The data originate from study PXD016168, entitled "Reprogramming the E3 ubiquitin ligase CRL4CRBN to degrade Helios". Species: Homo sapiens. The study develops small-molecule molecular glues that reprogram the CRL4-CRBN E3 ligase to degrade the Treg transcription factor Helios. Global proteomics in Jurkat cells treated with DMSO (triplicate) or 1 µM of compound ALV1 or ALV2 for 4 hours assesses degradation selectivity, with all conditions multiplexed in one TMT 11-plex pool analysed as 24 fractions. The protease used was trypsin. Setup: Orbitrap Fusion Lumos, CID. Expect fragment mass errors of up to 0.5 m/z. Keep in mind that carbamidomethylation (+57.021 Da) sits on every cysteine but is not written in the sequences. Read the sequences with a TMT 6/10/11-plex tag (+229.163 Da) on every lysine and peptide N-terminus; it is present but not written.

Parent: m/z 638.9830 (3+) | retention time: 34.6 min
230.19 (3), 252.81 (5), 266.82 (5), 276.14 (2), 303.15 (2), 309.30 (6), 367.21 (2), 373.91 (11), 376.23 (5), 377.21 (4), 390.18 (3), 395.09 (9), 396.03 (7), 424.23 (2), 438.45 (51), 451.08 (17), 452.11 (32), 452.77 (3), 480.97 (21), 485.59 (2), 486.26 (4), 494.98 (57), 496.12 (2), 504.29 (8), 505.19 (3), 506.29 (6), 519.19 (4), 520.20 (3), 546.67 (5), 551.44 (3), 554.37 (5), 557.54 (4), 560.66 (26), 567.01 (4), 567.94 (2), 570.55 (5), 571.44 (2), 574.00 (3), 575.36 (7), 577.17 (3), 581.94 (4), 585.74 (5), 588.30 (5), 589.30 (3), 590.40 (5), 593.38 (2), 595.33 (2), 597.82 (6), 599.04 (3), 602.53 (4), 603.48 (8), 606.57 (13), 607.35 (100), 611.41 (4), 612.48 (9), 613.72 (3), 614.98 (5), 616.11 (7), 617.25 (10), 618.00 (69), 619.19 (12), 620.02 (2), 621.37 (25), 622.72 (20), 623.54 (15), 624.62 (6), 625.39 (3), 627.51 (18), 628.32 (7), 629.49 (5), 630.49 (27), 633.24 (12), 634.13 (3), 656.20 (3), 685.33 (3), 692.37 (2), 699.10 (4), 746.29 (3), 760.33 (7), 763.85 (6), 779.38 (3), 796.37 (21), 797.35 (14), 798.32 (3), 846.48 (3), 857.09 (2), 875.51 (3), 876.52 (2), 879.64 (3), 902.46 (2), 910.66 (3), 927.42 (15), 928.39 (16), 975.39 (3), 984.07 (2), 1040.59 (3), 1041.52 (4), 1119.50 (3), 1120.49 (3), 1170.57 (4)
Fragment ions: {"494.98": "b6^2", "438.45": "b5^2", "560.66": "b7^2", "796.37": "y6", "927.42": "y7", "373.91": "b4^2 or b7^3", "617.25": "b3", "504.29": "b2", "519.19": "y4", "505.19": "b2 M+1", "390.18": "y3", "875.51": "b5", "1119.50": "b7", "367.21": "b1", "276.14": "y2"}
Best match: HHLEEIMYNENTR (99%)
Mods: only the fixed ones | Molecular formula: C79[13C]4H128N23[15N]O26S | Calculated monoisotopic mass: 1913.9257 Da | Precursor error: +0.8 ppm | From protein: GATOR1 complex protein NPRL3 (NPRL3, Q12980) | Protein's organism: Homo sapiens | Stretches of unproven order: Y8-N9, T12-R13